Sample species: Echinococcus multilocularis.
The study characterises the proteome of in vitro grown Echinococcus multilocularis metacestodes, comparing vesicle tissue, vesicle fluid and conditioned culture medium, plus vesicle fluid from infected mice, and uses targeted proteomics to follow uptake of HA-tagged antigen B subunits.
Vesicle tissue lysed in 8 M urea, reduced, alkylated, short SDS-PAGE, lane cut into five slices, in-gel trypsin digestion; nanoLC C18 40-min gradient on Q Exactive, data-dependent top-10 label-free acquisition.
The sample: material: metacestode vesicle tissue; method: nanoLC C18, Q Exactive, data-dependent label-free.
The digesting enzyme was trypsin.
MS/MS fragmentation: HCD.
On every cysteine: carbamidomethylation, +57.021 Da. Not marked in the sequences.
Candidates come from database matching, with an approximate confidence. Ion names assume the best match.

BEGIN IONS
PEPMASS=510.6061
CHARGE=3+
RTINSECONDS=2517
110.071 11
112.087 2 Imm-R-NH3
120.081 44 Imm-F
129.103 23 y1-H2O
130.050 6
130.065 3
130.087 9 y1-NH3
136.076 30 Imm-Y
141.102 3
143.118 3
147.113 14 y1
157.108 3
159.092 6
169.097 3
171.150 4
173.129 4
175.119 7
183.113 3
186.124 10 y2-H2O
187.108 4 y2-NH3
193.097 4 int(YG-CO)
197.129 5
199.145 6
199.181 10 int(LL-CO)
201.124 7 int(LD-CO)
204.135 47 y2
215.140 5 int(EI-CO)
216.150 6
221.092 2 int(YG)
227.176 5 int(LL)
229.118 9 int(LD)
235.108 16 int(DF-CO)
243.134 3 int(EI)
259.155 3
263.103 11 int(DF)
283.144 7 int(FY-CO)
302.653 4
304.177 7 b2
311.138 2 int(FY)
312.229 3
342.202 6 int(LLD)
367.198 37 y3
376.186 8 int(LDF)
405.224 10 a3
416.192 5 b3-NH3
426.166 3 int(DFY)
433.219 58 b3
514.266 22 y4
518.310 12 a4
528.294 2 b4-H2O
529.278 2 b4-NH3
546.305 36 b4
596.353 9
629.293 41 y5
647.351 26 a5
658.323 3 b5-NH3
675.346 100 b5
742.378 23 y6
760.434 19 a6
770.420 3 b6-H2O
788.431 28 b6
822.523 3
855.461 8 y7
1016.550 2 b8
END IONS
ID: RFEIELLDFYGK
P(correct): 99%
Modified residues: none
Precursor error: +2.5 ppm
Taxon: Echinococcus multilocularis
Order taken from the database: R1-F2